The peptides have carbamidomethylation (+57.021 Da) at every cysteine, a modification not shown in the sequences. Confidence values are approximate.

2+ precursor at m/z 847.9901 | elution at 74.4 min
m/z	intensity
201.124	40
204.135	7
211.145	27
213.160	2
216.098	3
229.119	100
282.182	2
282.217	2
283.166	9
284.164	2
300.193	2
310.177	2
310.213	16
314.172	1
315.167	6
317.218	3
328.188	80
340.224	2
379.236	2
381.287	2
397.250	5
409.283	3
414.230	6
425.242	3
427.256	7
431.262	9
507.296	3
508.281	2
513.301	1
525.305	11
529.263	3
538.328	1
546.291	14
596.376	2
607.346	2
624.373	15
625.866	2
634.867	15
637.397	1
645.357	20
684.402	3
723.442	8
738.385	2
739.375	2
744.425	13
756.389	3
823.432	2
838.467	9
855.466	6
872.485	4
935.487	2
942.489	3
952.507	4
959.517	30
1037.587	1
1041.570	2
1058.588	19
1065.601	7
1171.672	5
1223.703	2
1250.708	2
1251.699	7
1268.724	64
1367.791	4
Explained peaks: -
Candidate peptides: no reliable match

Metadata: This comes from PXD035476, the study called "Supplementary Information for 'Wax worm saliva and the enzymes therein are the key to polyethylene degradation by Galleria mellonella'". The analysed material came from Galleria mellonella. Saliva diluted in Tris-Cl/NaCl/DTT/glycerol buffer; tryptic peptides separated on Easy-nLC 1000 with PepMap C18 (15 cm), 60 min gradient; Q Exactive HF, data-dependent top-15 HCD, positive mode; Sequest/Proteome Discoverer search. Recorded for this sample: material: saliva; time: larva; medium: beeswax. The enzyme used for digestion was trypsin. For these measurements the instrument was Q Exactive HF.